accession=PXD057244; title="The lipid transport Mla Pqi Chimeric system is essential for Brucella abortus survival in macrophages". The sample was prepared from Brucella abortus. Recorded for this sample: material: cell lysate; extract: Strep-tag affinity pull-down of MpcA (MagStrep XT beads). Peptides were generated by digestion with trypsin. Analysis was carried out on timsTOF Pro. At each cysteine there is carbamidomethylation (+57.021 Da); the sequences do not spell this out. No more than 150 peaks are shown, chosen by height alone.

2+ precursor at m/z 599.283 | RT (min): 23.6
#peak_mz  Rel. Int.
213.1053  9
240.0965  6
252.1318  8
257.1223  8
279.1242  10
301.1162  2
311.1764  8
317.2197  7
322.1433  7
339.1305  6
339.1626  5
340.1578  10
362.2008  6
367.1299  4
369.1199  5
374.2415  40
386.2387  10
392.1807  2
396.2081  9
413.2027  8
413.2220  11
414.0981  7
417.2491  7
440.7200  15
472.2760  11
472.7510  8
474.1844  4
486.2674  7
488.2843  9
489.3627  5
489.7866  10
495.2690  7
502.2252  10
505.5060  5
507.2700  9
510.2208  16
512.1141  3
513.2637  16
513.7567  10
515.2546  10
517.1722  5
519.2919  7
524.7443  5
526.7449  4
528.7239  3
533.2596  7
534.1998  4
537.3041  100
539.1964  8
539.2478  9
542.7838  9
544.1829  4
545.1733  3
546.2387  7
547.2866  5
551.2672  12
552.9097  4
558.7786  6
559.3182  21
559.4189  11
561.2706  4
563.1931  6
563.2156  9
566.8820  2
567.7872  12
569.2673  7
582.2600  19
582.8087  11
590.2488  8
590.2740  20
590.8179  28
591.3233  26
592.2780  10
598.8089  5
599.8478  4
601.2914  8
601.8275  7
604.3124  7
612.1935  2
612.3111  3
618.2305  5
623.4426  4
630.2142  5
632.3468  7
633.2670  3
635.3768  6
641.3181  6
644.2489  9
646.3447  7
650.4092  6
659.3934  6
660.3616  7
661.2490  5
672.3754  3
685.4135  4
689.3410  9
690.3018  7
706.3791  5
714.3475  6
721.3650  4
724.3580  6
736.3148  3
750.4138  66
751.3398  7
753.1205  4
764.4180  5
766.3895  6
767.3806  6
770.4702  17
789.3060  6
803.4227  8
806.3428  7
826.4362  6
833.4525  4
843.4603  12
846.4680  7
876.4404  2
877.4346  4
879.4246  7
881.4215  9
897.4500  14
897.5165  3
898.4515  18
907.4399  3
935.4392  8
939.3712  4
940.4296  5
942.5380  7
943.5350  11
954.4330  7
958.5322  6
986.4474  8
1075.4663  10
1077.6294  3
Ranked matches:
1. DGQM[Oxidation]NVYGGIK	0.99
Mods: oxidation on M4 | Explained intensity: 25% | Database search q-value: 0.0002 | Species: Brucella abortus | Precursor neutral mass: 1196.551 Da | Residues whose order the peaks leave open: D1-G2, N5-V6, G9-K11
Ion assignments: 301.12 [b3] | 317.22 [y3] | 374.24 [y4] | 440.72 [y8-NH3(2+)] | 513.26 [y9(2+)] | 533.26 [y10-NH3(2+)] | 537.30 [y5] | 544.18 [b5-H2O] | 545.17 [b5-NH3] | 590.27 [prec-H2O(2+)] | 750.41 [y7] | 833.45 [y8-CH4SO] | 897.45 [y8]